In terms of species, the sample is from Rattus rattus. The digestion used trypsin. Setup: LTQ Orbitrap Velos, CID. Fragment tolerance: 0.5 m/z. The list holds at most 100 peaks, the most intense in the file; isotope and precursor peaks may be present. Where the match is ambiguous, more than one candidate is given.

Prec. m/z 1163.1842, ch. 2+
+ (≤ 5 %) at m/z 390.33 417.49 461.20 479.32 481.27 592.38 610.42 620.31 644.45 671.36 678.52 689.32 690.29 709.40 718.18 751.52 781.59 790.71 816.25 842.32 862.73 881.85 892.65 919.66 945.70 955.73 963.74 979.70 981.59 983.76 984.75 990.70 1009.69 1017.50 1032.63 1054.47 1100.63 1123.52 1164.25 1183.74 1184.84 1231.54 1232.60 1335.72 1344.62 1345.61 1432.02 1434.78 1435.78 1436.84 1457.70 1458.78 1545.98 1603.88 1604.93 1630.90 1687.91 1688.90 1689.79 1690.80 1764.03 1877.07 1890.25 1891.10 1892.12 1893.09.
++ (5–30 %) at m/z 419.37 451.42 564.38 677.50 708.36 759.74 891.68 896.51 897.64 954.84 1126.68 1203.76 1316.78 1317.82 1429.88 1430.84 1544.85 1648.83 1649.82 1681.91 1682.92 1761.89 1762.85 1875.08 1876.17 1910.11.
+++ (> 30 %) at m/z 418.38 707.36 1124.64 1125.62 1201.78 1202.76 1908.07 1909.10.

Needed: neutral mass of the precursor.
2324.354 Da, i.e. (m/z − 1.00728) × 2.

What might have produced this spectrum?
(+304.21)-IPEHDLDPNVTIILK(+304.21)
P(correct): 99%

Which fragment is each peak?
a1: 390.33
b1: 418.38
b1 13C: 419.37
y1: 451.42
y2: 564.38
b3: 644.45
y3: 677.50
y3 13C: 678.52
b4: 781.59
y4: 790.71
y5: 891.68
y5 13C: 892.65
b5: 896.51
b5 13C: 897.64
y14++: 954.84
a6: 981.59
y6: 990.70
b6: 1009.69
b7: 1124.64
b7 13C: 1125.62
y8-H2O: 1183.74
y8-NH3: 1184.84
y8: 1201.78
y8 13C: 1202.76
y9: 1316.78
b9: 1335.72
y10: 1429.88
y10 13C: 1430.84
b10: 1434.78
b10 13C: 1435.78
y11: 1544.85
y11 13C: 1545.98
b12-H2O: 1630.90
b12: 1648.83
b12 13C: 1649.82
y12: 1681.91
y12 13C: 1682.92
b13: 1761.89
b13 13C: 1762.85
b14: 1875.08
b14 13C: 1876.17
y14: 1908.07
y14 13C: 1909.10

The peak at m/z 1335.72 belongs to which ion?
That peak, m/z 1335.72, is b9: the first 9 residues (IPEHDLDPN), charge 1+.